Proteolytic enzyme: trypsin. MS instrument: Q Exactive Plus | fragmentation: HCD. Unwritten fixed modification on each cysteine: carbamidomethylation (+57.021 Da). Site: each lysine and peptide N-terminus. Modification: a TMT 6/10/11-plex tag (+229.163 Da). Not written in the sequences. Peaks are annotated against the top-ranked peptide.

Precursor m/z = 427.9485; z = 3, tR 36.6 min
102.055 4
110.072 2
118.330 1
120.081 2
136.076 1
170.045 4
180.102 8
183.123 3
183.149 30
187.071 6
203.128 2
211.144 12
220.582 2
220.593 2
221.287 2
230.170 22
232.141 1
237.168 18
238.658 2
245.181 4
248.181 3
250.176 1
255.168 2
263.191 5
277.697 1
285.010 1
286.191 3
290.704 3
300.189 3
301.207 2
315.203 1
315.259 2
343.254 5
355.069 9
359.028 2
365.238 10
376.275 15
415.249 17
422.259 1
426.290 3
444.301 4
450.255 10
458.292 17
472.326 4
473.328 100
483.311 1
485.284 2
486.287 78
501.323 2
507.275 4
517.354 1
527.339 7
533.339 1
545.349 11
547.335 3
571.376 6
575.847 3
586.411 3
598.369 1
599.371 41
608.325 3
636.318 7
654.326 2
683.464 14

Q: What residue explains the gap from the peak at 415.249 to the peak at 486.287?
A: A gap of 71.038 fits alanine (A), residue mass 71.037.

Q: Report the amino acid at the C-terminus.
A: K (lysine).

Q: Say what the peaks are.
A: internal IP-28 183.149; internal IP 211.144; tag ion 230.170; y2^2+ 237.168; b1 301.207; y1 376.275; b2 415.249; a3 458.292; y2 473.328; b3 486.287; a4 571.376; y3 586.411; b4 599.371; y4 683.464

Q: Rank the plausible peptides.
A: ANAIPLPK - 0.99

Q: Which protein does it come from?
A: Uncharacterized protein (DQK91_13400, A0A6P1ZHU7), residues 2 to 9 (other genes whose proteins hold it: 1).

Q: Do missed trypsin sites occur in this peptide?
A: No, none.

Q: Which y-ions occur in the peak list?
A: y1, y2, y3 and y4.